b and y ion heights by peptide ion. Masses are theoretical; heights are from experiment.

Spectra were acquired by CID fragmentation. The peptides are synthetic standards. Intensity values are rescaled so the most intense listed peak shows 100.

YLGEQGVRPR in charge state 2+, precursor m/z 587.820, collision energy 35
175.119	8	y1
272.172	51	y2
277.155	21	b2
292.685	5	y5++
334.176	11	b3
356.714	100	y6++
421.236	7	y7++
428.273	25	y3
449.746	55	y8++
452.238	1	b8++
463.219	11	b4
500.764	4	b9++
506.288	23	y9++
527.341	5	y4
591.277	2	b5
648.299	3	b6
712.421	24	y6
747.367	5	b7
841.464	3	y7
898.485	33	y8
903.468	46	b8
1000.521	14	b9
1011.569	3	y9

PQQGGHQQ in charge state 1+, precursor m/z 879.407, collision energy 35
354.177	2	b3
412.194	7	y3
468.220	1	b5
469.215	5	y4
526.237	16	y5
605.279	57	b6
654.295	11	y6
733.338	100	b7
782.354	3	y7

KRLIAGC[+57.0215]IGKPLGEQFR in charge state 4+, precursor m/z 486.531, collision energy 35
175.119	6	y1
225.627	2	y3++
256.189	2	b4++
285.203	2	b2
291.708	2	b5++
318.659	1	y5++
320.219	10	b6++
322.187	11	y2
366.559	2	b10+++
375.201	1	y6++
382.221	9	y10+++
398.287	7	b3
398.910	6	b11+++
400.234	21	b7++
423.727	34	y7++
435.564	18	y11+++
436.604	22	b12+++
450.246	20	y3
454.571	6	y12+++
455.611	7	b13+++
456.776	13	b8++
478.250	14	y13+++
498.626	3	b14+++
511.371	10	b4
516.285	100	y9++
541.312	4	b15+++
549.334	22	b10++
553.640	1	y15+++
572.827	67	y10++
579.289	7	y4
582.409	16	b5
590.335	2	b16+++
597.861	2	b11++
605.673	17	y16+++
636.310	39	y5
639.430	10	b6
652.843	20	y11++
654.403	6	b12++
681.353	39	y12++
682.913	11	b13++
716.872	17	y13++
747.435	2	b14++
749.394	7	y6
799.461	3	b7
811.464	2	b15++
829.956	2	y15++
846.447	51	y7
912.545	3	b8
969.566	2	b9